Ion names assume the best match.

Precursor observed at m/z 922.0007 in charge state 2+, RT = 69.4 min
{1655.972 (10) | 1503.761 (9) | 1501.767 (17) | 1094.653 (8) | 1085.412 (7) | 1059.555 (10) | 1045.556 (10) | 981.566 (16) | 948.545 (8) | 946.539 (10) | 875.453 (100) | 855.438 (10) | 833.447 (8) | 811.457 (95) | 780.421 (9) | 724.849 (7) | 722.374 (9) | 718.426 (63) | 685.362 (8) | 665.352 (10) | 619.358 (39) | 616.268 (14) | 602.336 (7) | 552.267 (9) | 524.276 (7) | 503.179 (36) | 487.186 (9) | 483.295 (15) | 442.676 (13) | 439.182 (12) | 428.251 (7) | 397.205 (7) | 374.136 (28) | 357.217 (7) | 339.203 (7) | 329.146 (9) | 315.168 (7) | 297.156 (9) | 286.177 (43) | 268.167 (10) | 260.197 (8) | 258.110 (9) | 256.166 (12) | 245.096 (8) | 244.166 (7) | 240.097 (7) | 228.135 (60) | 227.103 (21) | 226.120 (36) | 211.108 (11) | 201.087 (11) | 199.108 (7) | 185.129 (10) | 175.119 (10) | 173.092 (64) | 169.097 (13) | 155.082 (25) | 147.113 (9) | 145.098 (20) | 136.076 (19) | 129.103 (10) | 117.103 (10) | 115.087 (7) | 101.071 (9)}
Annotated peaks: y7 = 875.453; y7-CH4SO = 811.457; b2 = 173.092; b3 = 286.177; internal PM[Oxidation]EE = 503.179; internal PM[Oxidation]E = 374.136; b2-H2O = 155.082; a2 = 145.098; y9-CH4SO = 981.566; internal PM[Oxidation]EEL = 616.268; internal ALA = 256.166; b3-H2O = 268.167; y1-H2O = 129.103; y9 = 1045.556; internal AEQ = 329.146; Imm-Q = 101.071; b8-H2O = 780.421; y1 = 147.113; y2 = 260.197; b7 = 685.362; y10-CH4SO = 1094.653; b4-H2O = 339.203; b4 = 357.217; b5 = 428.251
Leading candidate: TALAAEQLGIPM[Oxidation]EELLK (confidence 99%)
Neutral mass: 1841.987 Da
Looks chimeric with: VQLPGANTDLDVPAYIR/2 at m/z 921.50, with y1 = 175.119; b2 = 228.135; y5 = 619.358; y6 = 718.426; y8 = 946.539; y14 = 1501.767

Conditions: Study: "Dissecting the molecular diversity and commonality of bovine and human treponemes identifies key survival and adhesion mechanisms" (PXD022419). The digest was prepared with trypsin. Mass spectrometer used: Q Exactive.